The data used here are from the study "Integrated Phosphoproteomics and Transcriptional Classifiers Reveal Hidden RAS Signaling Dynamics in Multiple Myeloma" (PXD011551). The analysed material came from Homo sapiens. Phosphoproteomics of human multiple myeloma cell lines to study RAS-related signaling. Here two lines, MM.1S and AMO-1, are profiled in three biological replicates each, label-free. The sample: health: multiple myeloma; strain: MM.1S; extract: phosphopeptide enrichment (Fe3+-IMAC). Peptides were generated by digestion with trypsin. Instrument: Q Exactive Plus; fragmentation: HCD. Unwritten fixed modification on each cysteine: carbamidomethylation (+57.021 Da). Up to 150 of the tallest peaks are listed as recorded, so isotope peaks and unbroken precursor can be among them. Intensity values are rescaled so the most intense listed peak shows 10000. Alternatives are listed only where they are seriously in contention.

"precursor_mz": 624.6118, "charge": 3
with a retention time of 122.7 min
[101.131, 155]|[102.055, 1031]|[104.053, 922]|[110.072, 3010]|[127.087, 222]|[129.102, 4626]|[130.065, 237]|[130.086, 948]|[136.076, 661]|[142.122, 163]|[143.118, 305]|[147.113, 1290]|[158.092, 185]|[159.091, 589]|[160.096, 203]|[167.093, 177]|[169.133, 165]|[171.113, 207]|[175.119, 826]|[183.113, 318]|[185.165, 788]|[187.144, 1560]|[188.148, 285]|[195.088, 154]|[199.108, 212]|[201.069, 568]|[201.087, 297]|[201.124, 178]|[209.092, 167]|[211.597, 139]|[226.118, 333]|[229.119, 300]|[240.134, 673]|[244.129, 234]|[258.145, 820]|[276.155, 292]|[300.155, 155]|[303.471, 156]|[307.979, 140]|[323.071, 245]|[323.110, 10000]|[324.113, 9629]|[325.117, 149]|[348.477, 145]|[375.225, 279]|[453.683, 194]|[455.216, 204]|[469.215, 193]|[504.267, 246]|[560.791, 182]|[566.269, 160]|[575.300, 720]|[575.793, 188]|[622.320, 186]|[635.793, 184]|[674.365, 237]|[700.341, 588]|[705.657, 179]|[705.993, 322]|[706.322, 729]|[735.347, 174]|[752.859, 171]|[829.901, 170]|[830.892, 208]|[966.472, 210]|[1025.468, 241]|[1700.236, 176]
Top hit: MDKS(+79.97)AVGHEYVAEVEK (prob. 99%)
Modifications: phosphorylation on S4; Elemental formula: C77H123N20O30PS; Precursor mass error: -2.0 ppm; Intensity explained: 33%; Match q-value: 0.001; Protein: Hematopoietic lineage cell-specific protein (HCLS1, P14317); Location: 94-109; Species: Homo sapiens; Neutral mass: 1870.814 Da
Annotation: y_1-H2O at 129.102, Imm-H at 110.072, y_1 at 147.113, Imm-E at 102.055, y_1-NH3 at 130.086, Imm-M at 104.053, y_2-H2O at 258.145, y_5 at 575.300, Imm-Y at 136.076, y_13-H3PO4++ at 700.341, y_2 at 276.155, y_3 at 375.225, y_4 at 504.267, y_6 at 674.365, y_8 at 966.472, b_8++ at 453.683, b_9-H3PO4++ at 469.215, b_12-H3PO4++ at 635.793, internal VAE at 300.155